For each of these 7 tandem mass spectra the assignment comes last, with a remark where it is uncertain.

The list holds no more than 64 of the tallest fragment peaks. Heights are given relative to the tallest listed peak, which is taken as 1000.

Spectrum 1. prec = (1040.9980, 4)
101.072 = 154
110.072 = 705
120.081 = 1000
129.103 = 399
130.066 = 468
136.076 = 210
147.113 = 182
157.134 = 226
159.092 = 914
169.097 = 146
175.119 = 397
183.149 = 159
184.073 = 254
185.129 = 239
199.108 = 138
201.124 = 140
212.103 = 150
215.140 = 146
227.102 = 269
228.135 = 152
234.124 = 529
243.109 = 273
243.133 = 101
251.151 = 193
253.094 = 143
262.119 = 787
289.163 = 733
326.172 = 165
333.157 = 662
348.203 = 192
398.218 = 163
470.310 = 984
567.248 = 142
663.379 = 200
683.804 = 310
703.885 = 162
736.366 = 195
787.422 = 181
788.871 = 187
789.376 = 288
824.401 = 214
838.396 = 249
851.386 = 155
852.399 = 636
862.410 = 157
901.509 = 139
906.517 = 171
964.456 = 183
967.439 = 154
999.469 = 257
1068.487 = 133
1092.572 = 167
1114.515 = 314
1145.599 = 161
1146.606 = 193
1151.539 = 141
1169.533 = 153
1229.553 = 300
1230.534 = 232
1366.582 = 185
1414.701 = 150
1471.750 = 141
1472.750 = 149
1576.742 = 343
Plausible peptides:
1. ALVC[Carbamidomethyl]HDGVFSTLNQWSTEELFFPIHDFEGTIYDNR via the M+3 peak | likely, 75%
2. ALVC[Carbamidomethyl]HDGVFSTLN[Deamidated]QWSTEELFFPIHDFEGTIYDNR via the M+2 peak | long shot, 10%
Deamidation and a 13C precursor both add about 1 Da.
Source protein: Dipeptidyl-peptidase V (NCU03290, V5IQR9)
Protein's organism: Neurospora crassa
Matched peaks (best match): Q immonium (101.072), H immonium (110.072), F immonium (120.081), Y immonium (136.076), a2 (157.134), W immonium (159.092), y1 (175.119), b2 (185.129), internal TL (215.140), internal LN (228.135), internal NQ (243.109), internal EL (243.133), internal IH (251.151), internal HD (253.094), y2 (289.163), internal PIH (348.203), y4 (567.248), y11^2 (683.804), y13^2 (788.871), y13^2 iso1 (789.376), y7 (838.396), b8 (852.399), y14^2 (862.410), y8 (967.439), b9 (999.469), b10-18 (1068.487), y9 (1114.515), b11-18 (1169.533), y10 (1229.553), y11 (1366.582), b13 (1414.701), y13 (1576.742)

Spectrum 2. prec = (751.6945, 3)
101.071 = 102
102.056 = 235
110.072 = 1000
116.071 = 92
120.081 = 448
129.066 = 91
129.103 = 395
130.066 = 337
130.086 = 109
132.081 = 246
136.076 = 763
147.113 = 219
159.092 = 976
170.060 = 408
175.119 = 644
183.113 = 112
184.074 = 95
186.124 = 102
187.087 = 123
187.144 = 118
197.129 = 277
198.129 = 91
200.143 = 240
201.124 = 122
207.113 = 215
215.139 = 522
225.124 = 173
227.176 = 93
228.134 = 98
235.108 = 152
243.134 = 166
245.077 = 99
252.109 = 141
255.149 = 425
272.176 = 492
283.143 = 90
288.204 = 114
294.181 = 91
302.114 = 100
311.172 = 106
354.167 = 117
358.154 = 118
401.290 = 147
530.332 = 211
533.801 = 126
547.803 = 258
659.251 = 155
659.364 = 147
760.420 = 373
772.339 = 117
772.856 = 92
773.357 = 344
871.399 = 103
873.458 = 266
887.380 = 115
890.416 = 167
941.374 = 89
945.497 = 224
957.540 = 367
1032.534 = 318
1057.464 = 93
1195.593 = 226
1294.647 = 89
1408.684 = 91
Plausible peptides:
1. WLDEYHNVYSGQTEEILR via the M+1 peak | near certain, 99%
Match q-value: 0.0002
Source protein: Nuclear pore complex protein Nup85 (NCU06649, Q7S7I2)
Protein's organism: Neurospora crassa
Matched peaks: Q immonium (101.071), E immonium (102.056), H immonium (110.072), Y immonium (136.076), W immonium (159.092), y1 (175.119), internal EI-28 (215.139), internal EI-18 (225.124), internal IL (227.176), internal EI (243.134), internal DE (245.077), internal HN (252.109), a2 (272.176), y2 (288.204), y3 (401.290), y4 (530.332), y5 (659.364), y6 (760.420), b7-17 (941.374), y8 (945.497), y9 (1032.534), b8 (1057.464), y10 (1195.593), y11 (1294.647), y12 (1408.684)

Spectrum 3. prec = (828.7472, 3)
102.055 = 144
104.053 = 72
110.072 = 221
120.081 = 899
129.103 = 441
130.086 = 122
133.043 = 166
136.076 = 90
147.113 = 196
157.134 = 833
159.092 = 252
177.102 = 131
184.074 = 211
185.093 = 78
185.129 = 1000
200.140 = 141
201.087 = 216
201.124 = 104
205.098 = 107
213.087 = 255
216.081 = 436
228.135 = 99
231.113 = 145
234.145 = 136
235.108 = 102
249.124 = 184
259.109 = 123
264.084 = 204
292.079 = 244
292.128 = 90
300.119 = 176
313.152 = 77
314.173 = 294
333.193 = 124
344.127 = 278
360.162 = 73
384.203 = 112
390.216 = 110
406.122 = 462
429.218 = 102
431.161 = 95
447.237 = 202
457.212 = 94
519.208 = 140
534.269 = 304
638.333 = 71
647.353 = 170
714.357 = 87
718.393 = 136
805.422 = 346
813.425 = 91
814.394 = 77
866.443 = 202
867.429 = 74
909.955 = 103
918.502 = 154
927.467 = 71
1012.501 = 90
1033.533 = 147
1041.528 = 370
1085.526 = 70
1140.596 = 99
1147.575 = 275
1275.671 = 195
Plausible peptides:
1. LAEFGFSPDMIKNDISALSGGWK via the M+1 peak | near certain, 99%
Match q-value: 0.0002
Source protein: Elongation factor 3 (NCU07922, Q7S9Z6)
Protein's organism: Neurospora crassa
Matched peaks: E immonium (102.055), M immonium (104.053), F immonium (120.081), y1-18 (129.103), y1-17 (130.086), y1 (147.113), a2 (157.134), W immonium (159.092), internal FG-28 (177.102), internal SP (185.093), b2 (185.129), internal AE (201.087), internal IS (201.124), internal FG (205.098), internal PD (213.087), internal FS (235.108), internal GFS (292.128), internal SPD (300.119), b3 (314.173), y2 (333.193), internal PDM (344.127), internal DMI (360.162), y3 (390.216), internal SPDM (431.161), y4 (447.237), internal PDMI (457.212), y5 (534.269), y12^2 (638.333), y6 (647.353), y7 (718.393), y8 (805.422), y16^2 (866.443), y17^2 (909.955), y9 (918.502), y10 (1033.533), y11 (1147.575), y12 (1275.671)

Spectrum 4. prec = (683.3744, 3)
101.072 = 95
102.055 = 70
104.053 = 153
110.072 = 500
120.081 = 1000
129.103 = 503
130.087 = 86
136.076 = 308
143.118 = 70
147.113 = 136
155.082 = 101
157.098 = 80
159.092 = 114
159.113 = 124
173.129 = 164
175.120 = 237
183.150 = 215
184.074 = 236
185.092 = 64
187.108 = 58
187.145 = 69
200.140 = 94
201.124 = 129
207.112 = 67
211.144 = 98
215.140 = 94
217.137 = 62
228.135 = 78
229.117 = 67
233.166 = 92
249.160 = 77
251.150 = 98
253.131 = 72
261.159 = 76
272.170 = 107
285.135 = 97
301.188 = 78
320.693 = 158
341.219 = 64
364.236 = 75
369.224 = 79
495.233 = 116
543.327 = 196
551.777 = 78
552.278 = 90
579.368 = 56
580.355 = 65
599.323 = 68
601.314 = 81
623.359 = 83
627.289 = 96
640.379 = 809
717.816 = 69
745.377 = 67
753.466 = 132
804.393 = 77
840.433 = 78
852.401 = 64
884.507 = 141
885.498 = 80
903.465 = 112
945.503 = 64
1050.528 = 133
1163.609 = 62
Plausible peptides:
1. KIMETNSVFIMLPPLASR via the M+1 peak | very likely, 90%
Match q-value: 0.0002
Source protein: KH domain-containing protein (NCU05266, Q7S859)
Protein's organism: Neurospora crassa
Matched peaks: E immonium (102.055), M immonium (104.053), F immonium (120.081), y1 (175.120), y5^2 (272.170), y6^2 (320.693), y5 (543.327), y6-17 (623.359), y6 (640.379), y7 (753.466), b7 (804.393), y8 (884.507), b8 (903.465), b9 (1050.528), b10 (1163.609)

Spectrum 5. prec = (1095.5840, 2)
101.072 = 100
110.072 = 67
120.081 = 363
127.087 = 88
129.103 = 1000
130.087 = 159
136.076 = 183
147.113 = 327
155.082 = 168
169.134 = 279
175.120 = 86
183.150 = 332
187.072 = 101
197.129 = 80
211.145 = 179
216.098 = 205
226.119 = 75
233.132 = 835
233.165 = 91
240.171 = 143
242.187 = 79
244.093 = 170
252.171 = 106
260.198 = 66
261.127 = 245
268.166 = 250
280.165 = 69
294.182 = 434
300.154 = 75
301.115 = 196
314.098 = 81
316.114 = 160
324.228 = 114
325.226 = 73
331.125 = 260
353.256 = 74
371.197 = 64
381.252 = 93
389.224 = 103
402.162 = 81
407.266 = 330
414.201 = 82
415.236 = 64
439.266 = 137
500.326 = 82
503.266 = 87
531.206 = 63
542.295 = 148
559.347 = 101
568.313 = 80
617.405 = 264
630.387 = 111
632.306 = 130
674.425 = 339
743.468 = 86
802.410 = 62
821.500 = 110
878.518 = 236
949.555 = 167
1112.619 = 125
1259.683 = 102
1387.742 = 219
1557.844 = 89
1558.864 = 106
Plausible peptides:
1. M[Oxidation]LKNEGIGAFYAGFGPILFK via the M+1 peak | near certain, 99%
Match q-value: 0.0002
Source protein: Mitochondrial phosphate carrier protein (NCU05390, Q1K8S4)
Protein's organism: Neurospora crassa
Matched peaks: F immonium (120.081), internal GP-28 (127.087), y1-18 (129.103), y1-17 (130.087), Y immonium (136.076), y1 (147.113), internal GP (155.082), internal PI-28 (183.150), internal EG (187.072), b2-64 (197.129), internal PI (211.145), internal NE-28 (216.098), a2 (233.132), internal LK (242.187), internal NE (244.093), b2 (261.127), internal GPI (268.166), y2 (294.182), internal EGI (300.154), internal NEG (301.115), internal PIL (324.228), b3-64 (325.226), internal GPIL (381.252), b3 (389.224), y3 (407.266), internal NEGI (414.201), internal FGPI (415.236), b4-64 (439.266), b4 (503.266), b5-64 (568.313), y5 (617.405), b5 (632.306), y6 (674.425), b7 (802.410), y7 (821.500), y8 (878.518), y9 (949.555), y10 (1112.619), y11 (1259.683), y13 (1387.742), y15 (1557.844)

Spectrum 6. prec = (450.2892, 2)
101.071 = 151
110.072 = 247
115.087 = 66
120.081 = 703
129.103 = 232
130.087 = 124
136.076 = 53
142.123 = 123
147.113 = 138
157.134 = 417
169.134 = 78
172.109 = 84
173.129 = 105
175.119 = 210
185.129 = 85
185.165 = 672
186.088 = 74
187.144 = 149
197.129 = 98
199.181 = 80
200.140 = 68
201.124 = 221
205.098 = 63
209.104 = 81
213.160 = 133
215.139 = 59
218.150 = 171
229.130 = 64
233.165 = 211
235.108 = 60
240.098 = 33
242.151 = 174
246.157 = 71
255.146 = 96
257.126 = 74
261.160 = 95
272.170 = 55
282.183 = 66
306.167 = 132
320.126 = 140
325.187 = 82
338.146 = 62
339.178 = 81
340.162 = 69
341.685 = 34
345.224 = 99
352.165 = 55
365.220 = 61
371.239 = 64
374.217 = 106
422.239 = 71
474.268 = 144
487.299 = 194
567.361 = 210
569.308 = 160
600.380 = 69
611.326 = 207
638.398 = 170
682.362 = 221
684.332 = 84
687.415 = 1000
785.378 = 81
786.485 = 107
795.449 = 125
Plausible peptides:
1. LVSILQAR | near certain, 99%
Mass error: +4.3 ppm
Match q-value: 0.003
Source protein: MFS maltose permease (NCU00562, Q7SF87)
Protein's organism: Neurospora crassa
Matched peaks: Q immonium (101.071), y1 (175.119), a2 (185.165), b2 (213.160), y2-17 (229.130), y2 (246.157), b3-18 (282.183), y3 (374.217), y4 (487.299), y5 (600.380), y6 (687.415), y7 (786.485)

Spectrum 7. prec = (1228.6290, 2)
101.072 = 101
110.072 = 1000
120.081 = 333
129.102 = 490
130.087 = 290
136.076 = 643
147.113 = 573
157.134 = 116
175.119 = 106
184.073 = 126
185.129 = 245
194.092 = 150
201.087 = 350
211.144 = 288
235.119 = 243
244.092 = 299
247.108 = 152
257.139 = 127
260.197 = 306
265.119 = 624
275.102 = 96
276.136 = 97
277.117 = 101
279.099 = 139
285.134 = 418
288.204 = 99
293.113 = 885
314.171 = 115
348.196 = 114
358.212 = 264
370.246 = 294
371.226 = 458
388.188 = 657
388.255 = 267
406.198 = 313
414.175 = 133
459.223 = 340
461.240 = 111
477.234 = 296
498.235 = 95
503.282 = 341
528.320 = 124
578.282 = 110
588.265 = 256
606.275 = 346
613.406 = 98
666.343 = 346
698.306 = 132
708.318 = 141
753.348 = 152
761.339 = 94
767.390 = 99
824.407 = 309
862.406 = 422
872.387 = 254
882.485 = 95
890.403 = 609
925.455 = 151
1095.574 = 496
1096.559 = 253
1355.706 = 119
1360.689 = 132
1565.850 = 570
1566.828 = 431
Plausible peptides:
1. EYLAEFHPLFIGLTGTYDQIK via the M+1 peak | near certain, 99%
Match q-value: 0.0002
Source protein: Sco1 (NCU03177, Q7SEV5)
Protein's organism: Neurospora crassa
Matched peaks: Q immonium (101.072), H immonium (110.072), F immonium (120.081), y1-18 (129.102), y1-17 (130.087), Y immonium (136.076), y1 (147.113), internal LA-28 (157.134), internal LA (185.129), internal AE (201.087), internal PL (211.144), internal HP (235.119), internal DQ (244.092), internal FH-28 (257.139), y2 (260.197), a2 (265.119), b2-18 (275.102), internal EF (277.117), internal YD (279.099), internal FH (285.134), b2 (293.113), internal LAE (314.171), internal PLF (358.212), y3-18 (370.246), y3-17 (371.226), b3-18 (388.188), y3 (388.255), b3 (406.198), internal EFH (414.175), b4-18 (459.223), internal LAEF (461.240), b4 (477.234), y4 (503.282), internal PLFIG (528.320), a5 (578.282), b5-18 (588.265), b5 (606.275), y5 (666.343), b6 (753.348), y6 (767.390), y7 (824.407), a7 (862.406), b7-18 (872.387), b7 (890.403), y8 (925.455), y10 (1095.574), y12 (1355.706), b11 (1360.689), y14 (1565.850)

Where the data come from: This one is from Neurospora crassa. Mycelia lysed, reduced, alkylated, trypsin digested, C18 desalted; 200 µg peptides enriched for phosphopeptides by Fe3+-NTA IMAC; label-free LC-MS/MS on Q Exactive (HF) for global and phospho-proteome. Experimental condition: strain: FGSC 2489; genotype: wild type; medium: Vogel's salts, pre-grown on 2% sucrose; treatment: D-galacturonic acid + L-rhamnose; dose: 1 mM each; time: 2 minute. Proteolysis was carried out with trypsin.